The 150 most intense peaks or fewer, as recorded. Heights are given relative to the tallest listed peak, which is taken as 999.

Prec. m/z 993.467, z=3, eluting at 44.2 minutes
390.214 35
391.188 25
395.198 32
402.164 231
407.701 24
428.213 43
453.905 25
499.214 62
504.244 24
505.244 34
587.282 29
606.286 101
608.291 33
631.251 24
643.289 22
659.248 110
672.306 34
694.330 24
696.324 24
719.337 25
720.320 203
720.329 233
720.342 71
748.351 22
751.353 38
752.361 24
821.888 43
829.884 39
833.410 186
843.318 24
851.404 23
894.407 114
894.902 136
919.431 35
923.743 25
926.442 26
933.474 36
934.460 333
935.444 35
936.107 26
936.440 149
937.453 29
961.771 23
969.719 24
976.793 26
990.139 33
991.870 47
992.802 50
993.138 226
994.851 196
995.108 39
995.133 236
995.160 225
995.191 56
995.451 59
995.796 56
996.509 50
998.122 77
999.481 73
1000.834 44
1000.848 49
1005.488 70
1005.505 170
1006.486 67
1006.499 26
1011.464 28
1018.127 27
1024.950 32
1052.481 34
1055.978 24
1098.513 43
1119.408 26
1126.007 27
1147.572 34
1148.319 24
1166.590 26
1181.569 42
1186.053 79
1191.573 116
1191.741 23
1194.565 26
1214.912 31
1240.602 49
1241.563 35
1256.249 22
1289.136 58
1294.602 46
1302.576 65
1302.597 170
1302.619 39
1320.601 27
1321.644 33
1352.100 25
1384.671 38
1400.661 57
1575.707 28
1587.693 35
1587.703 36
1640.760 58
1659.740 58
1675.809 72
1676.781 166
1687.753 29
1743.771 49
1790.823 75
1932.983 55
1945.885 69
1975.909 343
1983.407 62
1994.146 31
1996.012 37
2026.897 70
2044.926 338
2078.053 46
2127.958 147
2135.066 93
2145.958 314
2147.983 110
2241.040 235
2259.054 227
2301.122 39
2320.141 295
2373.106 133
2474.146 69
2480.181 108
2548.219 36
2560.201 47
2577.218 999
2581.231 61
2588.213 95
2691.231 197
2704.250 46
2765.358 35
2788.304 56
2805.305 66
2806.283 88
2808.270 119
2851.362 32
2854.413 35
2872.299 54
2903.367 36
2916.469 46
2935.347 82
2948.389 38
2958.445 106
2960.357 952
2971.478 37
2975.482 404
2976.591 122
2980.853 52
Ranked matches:
1. TANDPC(cam)PSGFRVPTSAEWATLNTN(deam)NTR, probability 65%
2. TANDPC(cam)PSGFRVPTSAEWATLNTNN(deam)TR, probability 30%
Neutral mass: 2977.379 Da
Annotated peaks, taking the likeliest candidate:
ion	m/z
y23	2577.218
b19	2044.926
y8	934.460
b20	2145.958
y21	2320.141
b21-H2O	2241.040
y6	720.329
b4	402.164
b21	2259.054
y7	833.410
b12	1302.597
y15	1676.781
b20-H2O	2127.958
b17 2+ iso1	894.902
b22	2373.106
y10	1191.573
b17 2+	894.407
b6	659.248
y22	2480.181
y5	606.286
y9	1005.488
b19-H2O	2026.897
b23	2474.146
y9 iso1	1006.486
b5	499.214
y23 2+	1289.136
b16-H2O	1640.760
y15-NH3	1659.740
y25-H2O	2788.304
y22 2+	1240.602
y23-NH3	2560.201
y11-H2O	1302.619
b16 2+	829.884
b15	1587.703
y3	390.214
y4	505.244
y10-H2O 2+	587.282
y11	1320.601
y9 iso1	1006.499
y25 3+	936.107
b25 2+	1352.100
a6	631.251
y12 2+	696.324
b8	843.318
b12-NH3 2+	643.289

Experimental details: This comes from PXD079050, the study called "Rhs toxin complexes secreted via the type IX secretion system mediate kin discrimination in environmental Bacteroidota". Organism(s): Chryseobacterium nematophagum. Experimental condition: material: culture supernatant (secreted proteins); genotype: wild type; time: overnight culture; extract: TCA precipitation. Protein cleavage by trypsin. Acquisition was done on timsTOF HT.